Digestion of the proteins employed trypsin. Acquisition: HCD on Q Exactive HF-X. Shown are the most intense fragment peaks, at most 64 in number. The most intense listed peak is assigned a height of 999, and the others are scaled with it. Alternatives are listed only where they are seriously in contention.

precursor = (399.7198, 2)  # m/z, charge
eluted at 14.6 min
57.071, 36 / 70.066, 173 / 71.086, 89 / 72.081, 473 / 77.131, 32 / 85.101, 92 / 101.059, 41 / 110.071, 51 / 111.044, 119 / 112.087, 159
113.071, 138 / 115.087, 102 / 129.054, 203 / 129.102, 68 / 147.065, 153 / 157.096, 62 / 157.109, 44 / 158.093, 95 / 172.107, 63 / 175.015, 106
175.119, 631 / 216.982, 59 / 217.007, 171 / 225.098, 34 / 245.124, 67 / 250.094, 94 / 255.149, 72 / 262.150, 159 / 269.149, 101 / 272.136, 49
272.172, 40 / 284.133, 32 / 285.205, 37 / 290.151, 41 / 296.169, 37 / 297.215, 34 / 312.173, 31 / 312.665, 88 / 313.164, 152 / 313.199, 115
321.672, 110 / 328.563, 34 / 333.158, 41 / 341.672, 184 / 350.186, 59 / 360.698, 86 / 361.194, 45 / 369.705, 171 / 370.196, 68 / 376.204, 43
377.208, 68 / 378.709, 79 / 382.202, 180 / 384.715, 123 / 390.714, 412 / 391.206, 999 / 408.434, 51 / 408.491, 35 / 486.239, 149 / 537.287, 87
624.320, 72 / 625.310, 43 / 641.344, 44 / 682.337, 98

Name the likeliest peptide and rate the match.
VGRSHSR - 0.98

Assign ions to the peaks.
| m/z | ion |
|---|---|
| 72.081 | imm. V |
| 110.071 | imm. H |
| 112.087 | imm. R-NH3 |
| 129.102 | a(2) |
| 157.096 | b(2) |
| 157.109 | y(1)-H2O |
| 158.093 | y(1)-NH3 |
| 175.119 | y(1) |
| 225.098 | int(SH) |
| 245.124 | y(2)-NH3 |
| 262.150 | y(2) |
| 269.149 | b(5)²⁺ |
| 285.205 | a(3) |
| 296.169 | b(3)-NH3 |
| 312.665 | b(6)²⁺ |
| 313.164 | y(5)-NH3²⁺ |
| 313.199 | b(3) |
| 321.672 | y(5)²⁺ |
| 341.672 | y(6)-NH3²⁺ |
| 350.186 | y(6)²⁺ |
| 390.714 | precursor-H2O²⁺ |
| 391.206 | precursor-NH3²⁺ |
| 486.239 | y(4) |
| 537.287 | b(5) |
| 624.320 | b(6) |
| 625.310 | y(5)-NH3 |
| 682.337 | y(6)-NH3 |